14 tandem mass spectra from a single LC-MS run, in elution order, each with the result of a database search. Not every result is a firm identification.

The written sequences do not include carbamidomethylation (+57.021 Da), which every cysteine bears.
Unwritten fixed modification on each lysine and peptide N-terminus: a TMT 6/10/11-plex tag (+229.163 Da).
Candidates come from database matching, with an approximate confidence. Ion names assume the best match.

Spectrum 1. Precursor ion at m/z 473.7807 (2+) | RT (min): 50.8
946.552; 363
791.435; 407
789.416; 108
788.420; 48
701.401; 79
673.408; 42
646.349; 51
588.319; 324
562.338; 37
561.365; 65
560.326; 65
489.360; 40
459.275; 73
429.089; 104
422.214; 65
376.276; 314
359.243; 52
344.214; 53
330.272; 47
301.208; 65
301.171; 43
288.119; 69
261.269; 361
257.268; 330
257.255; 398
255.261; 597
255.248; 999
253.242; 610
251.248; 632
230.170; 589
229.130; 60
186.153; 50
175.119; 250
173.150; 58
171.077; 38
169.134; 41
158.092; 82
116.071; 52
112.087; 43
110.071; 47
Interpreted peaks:
- y1, 175.12
- y3, 359.24
- y6, 646.35
- b1, 301.21
- b3, 459.28
- b4, 588.32
- b5, 701.40
- y1-NH3, 158.09
- y2-NH3, 229.13
- a4, 560.33
- a5, 673.41
- precursor, 946.55
- imm R-NH3, 112.09
- cleaved tag, 230.17
Rank 1: ASAELAR, about even

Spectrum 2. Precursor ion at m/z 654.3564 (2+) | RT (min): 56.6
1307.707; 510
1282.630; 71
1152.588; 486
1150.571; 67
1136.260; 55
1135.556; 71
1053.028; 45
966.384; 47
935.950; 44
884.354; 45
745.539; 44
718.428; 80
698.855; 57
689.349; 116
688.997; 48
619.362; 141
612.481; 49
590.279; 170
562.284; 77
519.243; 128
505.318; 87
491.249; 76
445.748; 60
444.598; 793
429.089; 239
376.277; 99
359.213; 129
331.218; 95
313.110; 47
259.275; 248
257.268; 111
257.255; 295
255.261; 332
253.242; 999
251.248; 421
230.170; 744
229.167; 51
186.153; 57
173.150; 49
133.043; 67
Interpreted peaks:
- y1, 376.28
- y2, 505.32
- y3, 619.36
- y4, 718.43
- b1, 359.21
- b2, 519.24
- b3, 590.28
- b4, 689.35
- a1, 331.22
- a2, 491.25
- a3, 562.28
- precursor, 1307.71
- imm C(cam), 133.04
- cleaved tag, 230.17
Rank 1: ECAVNEK, highly likely

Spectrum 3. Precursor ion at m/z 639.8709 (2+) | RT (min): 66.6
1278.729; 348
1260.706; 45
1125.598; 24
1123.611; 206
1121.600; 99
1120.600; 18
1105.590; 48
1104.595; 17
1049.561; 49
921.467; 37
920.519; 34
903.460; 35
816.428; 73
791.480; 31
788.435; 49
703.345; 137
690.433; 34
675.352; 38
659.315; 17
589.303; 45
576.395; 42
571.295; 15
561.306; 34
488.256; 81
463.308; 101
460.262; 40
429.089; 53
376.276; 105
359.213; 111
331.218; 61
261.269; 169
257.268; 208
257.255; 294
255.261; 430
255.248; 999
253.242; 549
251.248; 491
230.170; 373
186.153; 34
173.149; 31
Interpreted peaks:
- y1, 376.28
- y2, 463.31
- y3, 576.40
- y4, 690.43
- y5, 791.48
- y6, 920.52
- b1, 359.21
- b2, 488.26
- b3, 589.30
- b4, 703.35
- b5, 816.43
- b6, 903.46
- b3-H2O, 571.30
- a1, 331.22
- a2, 460.26
- a3, 561.31
- a4, 675.35
- a5, 788.44
- precursor, 1278.73
- cleaved tag, 230.17
Rank 1: EETNLSK, highly likely

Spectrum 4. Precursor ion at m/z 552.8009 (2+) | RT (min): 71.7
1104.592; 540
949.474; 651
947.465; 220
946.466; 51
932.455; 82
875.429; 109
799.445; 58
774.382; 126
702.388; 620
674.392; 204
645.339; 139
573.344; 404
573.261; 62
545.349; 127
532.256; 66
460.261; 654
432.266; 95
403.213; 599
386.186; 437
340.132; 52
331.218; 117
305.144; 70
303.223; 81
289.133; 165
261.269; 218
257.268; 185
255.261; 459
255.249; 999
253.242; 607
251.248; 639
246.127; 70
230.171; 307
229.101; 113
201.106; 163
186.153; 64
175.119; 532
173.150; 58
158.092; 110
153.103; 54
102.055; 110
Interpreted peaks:
- y1, 175.12
- y3, 403.21
- y4, 532.26
- y5, 645.34
- y6, 774.38
- b1, 331.22
- b2, 460.26
- b3, 573.34
- b4, 702.39
- b5, 799.45
- y1-NH3, 158.09
- y2-NH3, 289.13
- y3-NH3, 386.19
- a1, 303.22
- a2, 432.27
- a3, 545.35
- a4, 674.39
- precursor, 1104.59
- int(PM-CO), 201.11
- int(PM), 229.10
- imm E, 102.06
- cleaved tag, 230.17
Rank 1: TEIEPMR, highly likely

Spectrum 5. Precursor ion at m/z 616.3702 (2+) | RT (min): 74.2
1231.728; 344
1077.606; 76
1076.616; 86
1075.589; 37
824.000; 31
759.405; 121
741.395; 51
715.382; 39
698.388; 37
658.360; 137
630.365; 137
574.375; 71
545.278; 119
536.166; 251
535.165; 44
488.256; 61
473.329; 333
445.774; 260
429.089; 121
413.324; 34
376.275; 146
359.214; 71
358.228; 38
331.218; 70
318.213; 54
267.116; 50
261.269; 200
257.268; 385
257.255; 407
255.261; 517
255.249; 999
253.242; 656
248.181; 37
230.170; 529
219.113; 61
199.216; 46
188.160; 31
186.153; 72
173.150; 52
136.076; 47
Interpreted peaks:
- y1, 376.28
- y2, 473.33
- y3, 574.38
- b1, 359.21
- b2, 488.26
- b3, 545.28
- b4, 658.36
- b5, 759.41
- b5-H2O, 741.40
- a1, 331.22
- a4, 630.37
- precursor, 1231.73
- cleaved tag, 230.17
Rank 1: EEGLTPK, highly likely

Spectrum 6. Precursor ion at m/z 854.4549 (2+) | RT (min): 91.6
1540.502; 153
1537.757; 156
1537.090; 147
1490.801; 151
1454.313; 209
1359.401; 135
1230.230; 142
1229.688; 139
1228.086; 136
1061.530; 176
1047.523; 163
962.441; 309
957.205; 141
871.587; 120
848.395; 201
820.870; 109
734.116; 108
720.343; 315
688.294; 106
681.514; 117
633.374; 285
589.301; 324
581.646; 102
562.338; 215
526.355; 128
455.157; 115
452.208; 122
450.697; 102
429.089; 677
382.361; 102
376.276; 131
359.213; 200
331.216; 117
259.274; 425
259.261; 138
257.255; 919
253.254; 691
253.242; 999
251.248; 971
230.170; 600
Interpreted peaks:
- y1, 376.28
- y3, 562.34
- y4, 633.37
- b1, 359.21
- b3, 589.30
- b4, 720.34
- b5, 848.40
- b6, 962.44
- a1, 331.22
- cleaved tag, 230.17
Rank 1: ETEMQNIAGEK, almost certain

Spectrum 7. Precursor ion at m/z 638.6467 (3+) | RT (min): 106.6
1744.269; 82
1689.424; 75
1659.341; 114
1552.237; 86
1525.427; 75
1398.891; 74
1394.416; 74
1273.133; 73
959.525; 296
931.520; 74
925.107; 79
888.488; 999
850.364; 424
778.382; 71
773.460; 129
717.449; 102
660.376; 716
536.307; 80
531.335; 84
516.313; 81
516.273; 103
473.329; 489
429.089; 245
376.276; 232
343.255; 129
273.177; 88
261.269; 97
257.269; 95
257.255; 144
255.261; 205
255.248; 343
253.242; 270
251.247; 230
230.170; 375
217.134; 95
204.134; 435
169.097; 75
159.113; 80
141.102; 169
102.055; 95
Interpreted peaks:
- y1, 376.28
- y2, 473.33
- y4, 717.45
- b6, 850.36
- imm E, 102.06
- cleaved tag, 230.17
Rank 1: SSSEDDMESPFPK, highly likely

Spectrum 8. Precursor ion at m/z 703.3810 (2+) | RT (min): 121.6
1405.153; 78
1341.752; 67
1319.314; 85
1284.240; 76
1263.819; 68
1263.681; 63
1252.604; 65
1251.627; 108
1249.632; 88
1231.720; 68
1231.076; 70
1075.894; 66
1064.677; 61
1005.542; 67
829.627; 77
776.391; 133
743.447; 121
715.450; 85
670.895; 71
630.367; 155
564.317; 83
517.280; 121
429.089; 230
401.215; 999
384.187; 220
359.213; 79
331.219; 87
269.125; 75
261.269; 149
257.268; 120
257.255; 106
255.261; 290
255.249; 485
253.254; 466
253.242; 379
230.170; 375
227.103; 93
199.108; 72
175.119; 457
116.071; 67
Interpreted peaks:
- y1, 175.12
- y3, 401.22
- y6, 776.39
- b1, 359.21
- b3, 517.28
- b4, 630.37
- b5, 743.45
- b7, 1005.54
- y3-NH3, 384.19
- a1, 331.22
- a5, 715.45
- cleaved tag, 230.17
Rank 1: ETGLLFDPER, highly likely

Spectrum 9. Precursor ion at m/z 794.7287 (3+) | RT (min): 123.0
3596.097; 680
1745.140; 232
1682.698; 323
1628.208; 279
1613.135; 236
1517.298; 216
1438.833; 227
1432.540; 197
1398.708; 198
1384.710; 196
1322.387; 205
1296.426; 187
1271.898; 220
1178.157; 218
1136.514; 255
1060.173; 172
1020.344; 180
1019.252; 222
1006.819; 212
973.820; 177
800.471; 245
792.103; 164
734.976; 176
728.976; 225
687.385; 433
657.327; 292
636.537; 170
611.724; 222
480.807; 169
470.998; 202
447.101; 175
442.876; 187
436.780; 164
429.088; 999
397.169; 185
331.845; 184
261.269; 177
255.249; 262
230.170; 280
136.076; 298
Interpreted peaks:
- y10, 1136.51
- b4, 687.39
- b5, 800.47
- imm Y, 136.08
- cleaved tag, 230.17
Rank 1: ELQSIYPADPSEASPYETR, about even

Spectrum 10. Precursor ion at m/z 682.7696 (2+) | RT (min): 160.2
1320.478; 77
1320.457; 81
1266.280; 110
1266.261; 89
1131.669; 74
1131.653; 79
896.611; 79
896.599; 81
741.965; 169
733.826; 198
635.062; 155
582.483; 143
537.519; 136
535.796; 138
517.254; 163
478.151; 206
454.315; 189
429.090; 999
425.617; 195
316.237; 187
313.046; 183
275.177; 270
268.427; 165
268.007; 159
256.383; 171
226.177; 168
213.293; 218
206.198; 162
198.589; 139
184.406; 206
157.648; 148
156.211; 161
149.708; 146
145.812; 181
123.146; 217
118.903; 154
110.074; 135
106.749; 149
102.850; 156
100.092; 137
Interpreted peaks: no assignments
Rank 1: no peptide assigned

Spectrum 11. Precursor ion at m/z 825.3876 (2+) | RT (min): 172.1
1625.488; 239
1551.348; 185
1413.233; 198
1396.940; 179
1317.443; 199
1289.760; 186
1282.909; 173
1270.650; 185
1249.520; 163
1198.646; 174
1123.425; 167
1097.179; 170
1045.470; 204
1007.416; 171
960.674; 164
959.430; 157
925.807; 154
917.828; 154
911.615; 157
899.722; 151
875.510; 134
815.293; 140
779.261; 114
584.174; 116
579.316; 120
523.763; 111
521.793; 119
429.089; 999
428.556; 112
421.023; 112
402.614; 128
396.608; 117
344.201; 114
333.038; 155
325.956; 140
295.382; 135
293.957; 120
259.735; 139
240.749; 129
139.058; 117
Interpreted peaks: no assignments
Rank 1: not identified

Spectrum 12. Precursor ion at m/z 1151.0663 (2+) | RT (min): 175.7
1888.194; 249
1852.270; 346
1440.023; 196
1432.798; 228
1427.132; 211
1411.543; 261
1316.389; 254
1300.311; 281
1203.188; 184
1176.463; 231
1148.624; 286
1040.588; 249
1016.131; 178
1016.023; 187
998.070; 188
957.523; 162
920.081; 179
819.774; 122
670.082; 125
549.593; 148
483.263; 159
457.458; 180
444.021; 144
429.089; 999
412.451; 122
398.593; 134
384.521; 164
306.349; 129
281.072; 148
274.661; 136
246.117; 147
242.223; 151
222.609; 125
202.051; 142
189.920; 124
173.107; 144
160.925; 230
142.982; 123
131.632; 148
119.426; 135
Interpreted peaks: no assignments
Rank 1: unassigned

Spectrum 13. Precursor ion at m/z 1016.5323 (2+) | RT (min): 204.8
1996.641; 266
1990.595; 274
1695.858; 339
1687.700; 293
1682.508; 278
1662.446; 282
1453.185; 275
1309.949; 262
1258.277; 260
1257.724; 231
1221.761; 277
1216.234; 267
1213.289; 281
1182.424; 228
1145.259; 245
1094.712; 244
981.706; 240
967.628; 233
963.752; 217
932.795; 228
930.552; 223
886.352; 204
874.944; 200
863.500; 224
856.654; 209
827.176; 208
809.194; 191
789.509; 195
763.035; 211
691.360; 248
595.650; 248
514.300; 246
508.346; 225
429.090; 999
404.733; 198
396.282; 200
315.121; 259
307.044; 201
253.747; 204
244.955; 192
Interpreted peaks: no assignments
Rank 1: unknown

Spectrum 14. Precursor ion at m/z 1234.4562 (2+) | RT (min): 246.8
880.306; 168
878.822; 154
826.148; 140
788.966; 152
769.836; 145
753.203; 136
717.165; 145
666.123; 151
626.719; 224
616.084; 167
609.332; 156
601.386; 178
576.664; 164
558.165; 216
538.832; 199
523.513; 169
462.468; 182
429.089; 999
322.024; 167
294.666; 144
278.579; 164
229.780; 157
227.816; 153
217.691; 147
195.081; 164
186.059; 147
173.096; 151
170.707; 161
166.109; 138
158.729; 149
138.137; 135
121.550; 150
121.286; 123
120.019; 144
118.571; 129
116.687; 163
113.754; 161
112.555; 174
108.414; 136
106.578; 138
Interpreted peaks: no assignments
Rank 1: unknown

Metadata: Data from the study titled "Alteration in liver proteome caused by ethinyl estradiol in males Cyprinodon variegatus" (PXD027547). The specimen is from Cyprinodon variegatus. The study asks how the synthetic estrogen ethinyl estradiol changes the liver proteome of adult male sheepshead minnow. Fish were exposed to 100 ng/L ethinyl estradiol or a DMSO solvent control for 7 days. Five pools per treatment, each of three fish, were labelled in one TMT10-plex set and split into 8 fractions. Liver proteins extracted in urea/thiourea/CHAPS by sonication, acetone precipitated, trypsin digested, TMT10-plex labelled, pooled, high-pH reversed-phase fractionated into 8 fractions; nanoLC (EASY-nLC) ESI-MS/MS on LTQ Orbitrap Elite. The sample: run type: fraction series; material: liver; sex: male; TMT mix: 5 ethinyl estradiol 100 ng/L pools and 5 solvent control (DMSO) pools; time: 7 days exposure. Proteins were digested with trypsin. The peptides were measured on LTQ Orbitrap Elite.